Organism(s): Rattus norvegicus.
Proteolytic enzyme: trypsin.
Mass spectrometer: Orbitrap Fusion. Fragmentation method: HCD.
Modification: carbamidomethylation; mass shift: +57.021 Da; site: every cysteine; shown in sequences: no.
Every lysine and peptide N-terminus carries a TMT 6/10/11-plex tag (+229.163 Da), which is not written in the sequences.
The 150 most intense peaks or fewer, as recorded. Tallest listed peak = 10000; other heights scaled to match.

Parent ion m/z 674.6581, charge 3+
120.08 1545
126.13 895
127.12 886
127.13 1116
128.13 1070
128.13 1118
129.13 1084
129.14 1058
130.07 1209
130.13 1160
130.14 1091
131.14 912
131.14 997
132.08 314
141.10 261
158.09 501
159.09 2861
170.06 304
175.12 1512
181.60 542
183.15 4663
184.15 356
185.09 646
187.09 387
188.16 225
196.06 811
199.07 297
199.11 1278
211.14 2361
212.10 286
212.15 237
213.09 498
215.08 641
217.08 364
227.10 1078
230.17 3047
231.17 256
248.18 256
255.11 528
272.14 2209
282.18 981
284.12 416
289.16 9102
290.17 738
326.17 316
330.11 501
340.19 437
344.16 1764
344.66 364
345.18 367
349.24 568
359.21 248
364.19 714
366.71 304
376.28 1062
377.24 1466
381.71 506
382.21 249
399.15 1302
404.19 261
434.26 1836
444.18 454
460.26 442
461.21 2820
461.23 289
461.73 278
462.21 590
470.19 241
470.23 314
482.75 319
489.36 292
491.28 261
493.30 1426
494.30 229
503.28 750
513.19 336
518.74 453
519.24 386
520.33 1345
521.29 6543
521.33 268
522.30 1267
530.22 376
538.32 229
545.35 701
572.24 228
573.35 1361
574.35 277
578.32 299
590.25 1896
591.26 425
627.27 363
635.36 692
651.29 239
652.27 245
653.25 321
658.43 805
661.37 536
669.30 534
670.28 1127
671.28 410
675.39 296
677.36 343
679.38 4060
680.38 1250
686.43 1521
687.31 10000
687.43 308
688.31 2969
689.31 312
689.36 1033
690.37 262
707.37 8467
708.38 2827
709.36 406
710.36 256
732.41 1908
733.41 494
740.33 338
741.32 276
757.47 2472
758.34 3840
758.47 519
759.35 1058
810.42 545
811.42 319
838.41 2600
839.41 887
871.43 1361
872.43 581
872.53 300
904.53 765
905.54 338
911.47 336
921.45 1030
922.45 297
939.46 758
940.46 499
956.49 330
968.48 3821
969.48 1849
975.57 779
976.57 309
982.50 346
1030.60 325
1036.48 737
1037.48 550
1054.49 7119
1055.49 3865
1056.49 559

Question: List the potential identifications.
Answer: FGSWMTDPLAPEGDNR (prob. 0.99)

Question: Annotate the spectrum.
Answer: 687.31 is y6, 289.16 is y2, 707.37 is b4, 1054.49 is b7, 521.29 is b3, 183.15 is int(PL-CO), 679.38 is a4, 1055.49 is b7 isotope, 758.34 is y7, 968.48 is y9, 230.17 is tag ion, 688.31 is y6 isotope, 159.09 is imm W, 708.38 is b4 isotope, 461.21 is y4, 838.41 is b5, 211.14 is int(PL), 272.14 is y2-NH3, 590.25 is y5, 969.48 is y9 isotope, 434.26 is b2, 344.16 is y6 2+, 120.08 is imm F, 175.12 is y1, 377.24 is b1, 493.30 is a3, 871.43 is y8, 399.15 is int(PEGD), 199.11 is int(PE-CO), 522.30 is b3 isotope, 680.38 is a4 isotope, 130.13 is tag reporter, 670.28 is y6-NH3, 128.13 is tag reporter, 127.13 is tag reporter, 130.14 is tag reporter, 129.13 is tag reporter, 227.10 is int(PE), 128.13 is tag reporter, 759.35 is y7 isotope, 129.14 is tag reporter, 689.36 is b4-H2O, 921.45 is b6-H2O, 131.14 is tag reporter, 282.18 is int(PLA), 131.14 is tag reporter, 126.13 is tag reporter, 839.41 is b5 isotope, 127.12 is tag reporter, 939.46 is b6, 503.28 is b3-H2O, 290.17 is y2 isotope, 1036.48 is b7-H2O, 185.09 is int(DP-CO), 462.21 is y4 isotope, 872.43 is y8 isotope, 349.24 is a1, 1056.49 is b7 2nd isotope, 1037.48 is b7-H2O isotope, 810.42 is a5, 669.30 is y6-H2O, 158.09 is y1-NH3, 940.46 is b6 isotope, 213.09 is int(DP), 444.18 is y4-NH3, 591.26 is y5 isotope, 284.12 is int(PEG), 671.28 is y6-NH3 isotope, 217.08 is int(TD), 344.66 is y6 2+ isotope, 184.15 is int(PL-CO) isotope, 740.33 is y7-H2O, 513.19 is int(PEGDN), 911.47 is a6, 811.42 is a5 isotope, 326.17 is int(DPL), 689.31 is y6 2nd isotope, 199.07 is int(TD-H2O), 922.45 is b6-H2O isotope, 741.32 is y7-NH3, 690.37 is b4-H2O isotope, 404.19 is y3, 231.17 is tag ion isotope, 212.15 is int(PL) isotope, 494.30 is a3 isotope, 572.24 is y5-H2O

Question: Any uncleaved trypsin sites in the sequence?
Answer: No.

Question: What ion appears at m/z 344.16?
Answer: Peak at m/z 344.16, assigned y6 2+: the last 6 residues (PEGDNR), charge 2+.

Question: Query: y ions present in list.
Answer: y1, y2, y3, y4, y5, y6, y7, y8 and y9.

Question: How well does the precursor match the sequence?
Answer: That is an error of +0.4 ppm, since the calculated m/z is 674.6578.